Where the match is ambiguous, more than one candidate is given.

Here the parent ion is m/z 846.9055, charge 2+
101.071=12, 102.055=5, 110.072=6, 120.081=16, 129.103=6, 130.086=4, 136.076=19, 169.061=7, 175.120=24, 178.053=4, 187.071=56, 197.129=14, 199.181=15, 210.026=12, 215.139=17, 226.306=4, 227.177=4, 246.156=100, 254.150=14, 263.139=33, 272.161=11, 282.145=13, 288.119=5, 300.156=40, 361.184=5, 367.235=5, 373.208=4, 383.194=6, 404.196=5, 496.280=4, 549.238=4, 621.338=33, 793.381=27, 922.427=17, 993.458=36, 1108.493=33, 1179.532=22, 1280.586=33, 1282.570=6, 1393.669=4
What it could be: {"EGLITADAEGDFIDAR": "near certain, 99%"}
Molecular formula: C72H113N19O28; Calculated monoisotopic mass: 1691.8002 Da; Intensity explained: 79%; Bonds covered: 12 of 15; From protein: Solute carrier organic anion transporter family member 6A1 (SLCO6A1, Q86UG4); Residues: 552-567; Residues the ladder does not order: E1-G2, G10-D11, F12-I13
Marked peaks:
175.120 → y(1) +R
246.156 → y(2) +A
361.184 → y(3) +D
621.338 → y(5) +FI
793.381 → y(7) +GD
922.427 → y(8) +E
993.458 → y(9) +A
1108.493 → y(10) +D
1179.532 → y(11) +A
1280.586 → y(12) +T
1393.669 → y(13) +I
187.071 → b(2) +EG
300.156 → b(3) +L
169.061 → b(2)-18
282.145 → b(3)-18
496.280 → b(5)-18
102.055 → a(1)
272.161 → a(3)
197.129 → internal IT-18
199.181 → internal LI-28
215.139 → internal IT
227.177 → internal LI
288.119 → internal TAD
120.081 → imm F

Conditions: Organism: Homo sapiens. Sample conditions: material: ejaculated spermatozoa. Peptides were generated by digestion with trypsin. Peptides were fragmented with HCD.